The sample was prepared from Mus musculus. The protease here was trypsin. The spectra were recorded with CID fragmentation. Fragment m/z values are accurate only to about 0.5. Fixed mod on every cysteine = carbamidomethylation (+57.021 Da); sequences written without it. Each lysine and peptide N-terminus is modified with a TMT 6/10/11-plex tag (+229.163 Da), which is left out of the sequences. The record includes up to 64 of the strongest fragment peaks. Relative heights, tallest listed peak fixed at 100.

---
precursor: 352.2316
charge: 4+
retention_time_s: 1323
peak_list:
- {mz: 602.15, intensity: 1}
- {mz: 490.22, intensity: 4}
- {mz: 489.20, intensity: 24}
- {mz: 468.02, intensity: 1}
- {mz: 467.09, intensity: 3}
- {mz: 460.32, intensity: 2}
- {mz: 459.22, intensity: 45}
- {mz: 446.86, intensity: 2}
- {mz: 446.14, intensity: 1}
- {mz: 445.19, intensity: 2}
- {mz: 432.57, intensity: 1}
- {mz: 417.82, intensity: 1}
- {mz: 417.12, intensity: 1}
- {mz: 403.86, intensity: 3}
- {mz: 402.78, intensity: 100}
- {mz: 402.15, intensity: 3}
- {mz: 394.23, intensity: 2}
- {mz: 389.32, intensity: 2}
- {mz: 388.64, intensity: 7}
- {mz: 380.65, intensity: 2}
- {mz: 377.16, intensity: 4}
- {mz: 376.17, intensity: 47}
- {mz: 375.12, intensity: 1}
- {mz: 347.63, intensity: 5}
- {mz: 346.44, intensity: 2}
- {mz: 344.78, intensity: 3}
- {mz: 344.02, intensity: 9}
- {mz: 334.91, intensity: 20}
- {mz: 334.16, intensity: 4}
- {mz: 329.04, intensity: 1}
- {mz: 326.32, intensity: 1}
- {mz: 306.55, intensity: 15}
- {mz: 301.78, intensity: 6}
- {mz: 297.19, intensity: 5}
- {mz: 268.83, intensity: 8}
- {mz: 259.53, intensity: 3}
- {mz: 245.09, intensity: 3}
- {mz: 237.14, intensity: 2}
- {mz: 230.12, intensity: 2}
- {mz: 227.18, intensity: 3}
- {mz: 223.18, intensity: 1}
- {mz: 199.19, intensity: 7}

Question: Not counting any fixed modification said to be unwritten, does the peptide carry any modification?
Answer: Nope.

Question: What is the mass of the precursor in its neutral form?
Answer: Neutral mass = 4 × (m/z − 1.00728) = 1404.897 Da.

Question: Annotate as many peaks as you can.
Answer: 268.83 [b5+++]; 301.78 [y3++]; 306.55 [b6+++ or y6-NH3+++]; 334.16 [b4++]; 376.17 [y1]; 377.16 [y1 M+1]; 402.78 [b5++]; 459.22 [b6++]; 489.20 [y2]; 490.22 [y2 M+1]

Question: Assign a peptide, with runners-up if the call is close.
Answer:
1. RSPPHLIK, 0.95

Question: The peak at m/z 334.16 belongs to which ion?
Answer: The ion observed at m/z 334.16 is b4++. It represents the first 4 residues (RSPP), charge 2+.

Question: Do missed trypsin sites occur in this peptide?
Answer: Missed cleavage count: 1; located after R1.

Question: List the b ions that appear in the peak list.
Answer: b4, b5 and b6.

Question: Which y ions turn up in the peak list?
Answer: y1, y2 and y3.